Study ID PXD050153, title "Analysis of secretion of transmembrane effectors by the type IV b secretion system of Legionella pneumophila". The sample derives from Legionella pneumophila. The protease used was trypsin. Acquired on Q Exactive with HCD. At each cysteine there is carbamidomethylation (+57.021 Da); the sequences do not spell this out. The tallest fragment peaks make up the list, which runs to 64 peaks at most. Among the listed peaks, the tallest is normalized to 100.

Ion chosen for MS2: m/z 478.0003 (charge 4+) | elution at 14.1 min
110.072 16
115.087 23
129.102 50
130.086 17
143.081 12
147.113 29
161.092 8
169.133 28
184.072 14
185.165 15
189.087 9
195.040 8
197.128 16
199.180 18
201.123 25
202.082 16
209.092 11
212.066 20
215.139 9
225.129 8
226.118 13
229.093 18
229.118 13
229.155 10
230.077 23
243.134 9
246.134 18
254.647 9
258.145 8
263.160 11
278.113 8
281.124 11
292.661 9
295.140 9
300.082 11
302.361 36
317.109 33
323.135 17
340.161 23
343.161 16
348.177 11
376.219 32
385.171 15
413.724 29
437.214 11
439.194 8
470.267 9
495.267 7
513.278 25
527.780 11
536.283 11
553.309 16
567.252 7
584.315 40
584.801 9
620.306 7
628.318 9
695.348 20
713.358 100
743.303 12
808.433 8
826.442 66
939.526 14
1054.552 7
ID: NNKPVTSNDLIEAHTQK 99%
PTMs: none; Calculated monoisotopic mass: 1907.9701 Da; Explained intensity: 75%; Backbone bonds with an ion: 12 of 16; Measured neutral mass: 1907.972 Da; Order not shown by the fragments: K3-V5, T15-Q16
What each peak is:
110.072 imm. H
129.102 y1-H2O
130.086 y1-NH3
147.113 y1
161.092 int. TS-CO
169.133 int. PV-CO
184.072 int. SN-H2O
189.087 int. TS
197.128 int. PV
201.123 int. VT
202.082 int. SN
212.066 b2-NH3
215.139 int. IE-CO
229.093 b2
229.118 int. DL
230.077 int. ND
243.134 int. IE
258.145 y2-NH3
292.661 y5(2+)
317.109 int. SND
340.161 b3-NH3
343.161 int. NDL
348.177 y6-H2O(2+)
376.219 y3
413.724 y7(2+)
437.214 b4-NH3
439.194 int. EAHT
470.267 y8(2+)
495.267 y4-H2O
513.278 y4
527.780 y9(2+)
536.283 b5-NH3
553.309 b5
584.315 y5
584.801 y10(2+)
628.318 y11(2+)
695.348 y6-H2O
713.358 y6
808.433 y7-H2O
826.442 y7
939.526 y8
1054.552 y9